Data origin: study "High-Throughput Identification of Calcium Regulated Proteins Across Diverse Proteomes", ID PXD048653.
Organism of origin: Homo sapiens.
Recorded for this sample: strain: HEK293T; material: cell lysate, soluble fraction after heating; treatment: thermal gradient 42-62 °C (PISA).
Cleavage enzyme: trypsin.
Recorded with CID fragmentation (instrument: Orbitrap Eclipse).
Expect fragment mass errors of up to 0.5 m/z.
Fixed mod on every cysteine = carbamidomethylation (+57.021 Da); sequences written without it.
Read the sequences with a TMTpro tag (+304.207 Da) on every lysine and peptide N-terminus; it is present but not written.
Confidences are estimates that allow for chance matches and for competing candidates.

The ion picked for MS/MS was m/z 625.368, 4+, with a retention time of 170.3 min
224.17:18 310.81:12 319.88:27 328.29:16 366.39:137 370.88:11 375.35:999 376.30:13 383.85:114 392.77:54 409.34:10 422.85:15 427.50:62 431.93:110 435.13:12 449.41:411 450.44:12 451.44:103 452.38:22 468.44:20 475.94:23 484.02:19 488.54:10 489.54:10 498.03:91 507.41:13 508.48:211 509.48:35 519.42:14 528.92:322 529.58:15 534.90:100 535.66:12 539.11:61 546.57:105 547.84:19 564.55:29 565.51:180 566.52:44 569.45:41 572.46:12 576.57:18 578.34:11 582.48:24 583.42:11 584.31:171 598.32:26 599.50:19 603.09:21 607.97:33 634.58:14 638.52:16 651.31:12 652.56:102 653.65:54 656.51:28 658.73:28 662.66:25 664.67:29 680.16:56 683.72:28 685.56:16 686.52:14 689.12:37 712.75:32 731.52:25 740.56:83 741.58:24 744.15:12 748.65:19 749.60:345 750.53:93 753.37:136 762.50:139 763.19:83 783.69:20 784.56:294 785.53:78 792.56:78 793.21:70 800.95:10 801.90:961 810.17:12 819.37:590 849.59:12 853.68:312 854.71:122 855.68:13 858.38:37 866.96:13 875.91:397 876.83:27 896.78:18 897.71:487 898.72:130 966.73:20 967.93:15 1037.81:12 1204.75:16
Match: YTSQLPPLTAFILPSGGK (almost certain, 99%)
Modifications: only the fixed ones
Calculated mass: 2497.4441 Da
Explained intensity: 71%
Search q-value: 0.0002
Neutral mass: 2497.443 Da
Residues whose order the peaks leave open: L8-A10
Peak labels:
m/z 375.35: y5^2+
m/z 431.93: y6^2+
m/z 449.41: b5^2+
m/z 451.44: y1
m/z 452.38: y1 isotope
m/z 468.44: b1
m/z 498.03: b6^2+
m/z 508.48: y2
m/z 509.48: y2 isotope
m/z 546.57: b7^2+
m/z 565.51: y3
m/z 566.52: y3 isotope
m/z 569.45: b2
m/z 652.56: y4
m/z 656.51: b3
m/z 680.16: b10-H2O^2+
m/z 689.12: b10^2+
m/z 731.52: y5-H2O
m/z 749.60: y5
m/z 750.53: y5 isotope
m/z 753.37: y12^2+
m/z 762.50: b11^2+
m/z 784.56: b4
m/z 785.53: b4 isotope
m/z 792.56: y13-H2O^2+
m/z 801.90: y13^2+
m/z 819.37: b12^2+
m/z 858.38: y14^2+
m/z 875.91: b13^2+
m/z 897.71: b5
m/z 898.72: b5 isotope
m/z 966.73: a6